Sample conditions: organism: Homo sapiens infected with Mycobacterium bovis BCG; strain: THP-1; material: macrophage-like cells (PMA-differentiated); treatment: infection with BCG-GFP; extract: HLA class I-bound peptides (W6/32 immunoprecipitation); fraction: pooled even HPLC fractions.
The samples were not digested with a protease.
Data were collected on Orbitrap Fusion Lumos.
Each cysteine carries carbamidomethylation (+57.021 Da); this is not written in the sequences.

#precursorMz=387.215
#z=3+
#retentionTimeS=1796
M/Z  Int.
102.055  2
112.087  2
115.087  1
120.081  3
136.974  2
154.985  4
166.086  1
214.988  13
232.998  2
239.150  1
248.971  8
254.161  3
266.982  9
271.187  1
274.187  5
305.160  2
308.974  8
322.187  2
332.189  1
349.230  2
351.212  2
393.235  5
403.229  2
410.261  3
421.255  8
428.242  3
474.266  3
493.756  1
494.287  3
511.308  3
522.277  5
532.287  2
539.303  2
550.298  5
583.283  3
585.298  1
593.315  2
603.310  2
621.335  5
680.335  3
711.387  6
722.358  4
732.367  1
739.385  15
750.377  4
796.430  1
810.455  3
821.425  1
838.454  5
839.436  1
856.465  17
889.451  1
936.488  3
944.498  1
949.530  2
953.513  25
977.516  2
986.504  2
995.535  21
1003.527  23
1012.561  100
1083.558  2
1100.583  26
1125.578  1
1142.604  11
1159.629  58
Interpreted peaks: 166.09 -> y1+ +F | 322.19 -> y2+ +R | 421.26 -> y3+ +V | 550.30 -> y4+ +E | 621.34 -> y5+ +A | 750.38 -> y6+ +E | 1003.53 -> y8+ +PR | 254.16 -> b2+ +RP | 410.26 -> b3+ +R | 539.30 -> b4+ +E | 739.39 -> b6+ +AE | 838.45 -> b7+ +V | 305.16 -> y2-NH3+ | 532.29 -> y4-H2O+ | 732.37 -> y6-H2O+ | 889.45 -> y7-NH3+ | 986.50 -> y8-NH3+ | 493.76 -> y8-NH3++ | 393.24 -> b3-NH3+ | 522.28 -> b4-NH3+ | 593.32 -> b5-NH3+ | 722.36 -> b6-NH3+ | 821.43 -> b7-NH3+ | 511.31 -> a4+ | 711.39 -> a6+ | 810.46 -> a7+ | 1159.63 -> p+ | 583.28 -> int. PREAE | 102.06 -> E immonium | 112.09 -> R-NH3 immonium | 120.08 -> F immonium
Putative peptide: RPREAEVRF, probability 99%
Share of listed intensity explained: 38%
Bond coverage: 8 of 8
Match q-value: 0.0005
From protein: Protein OS-9 (OS9, Q13438)
Protein positions: 186-194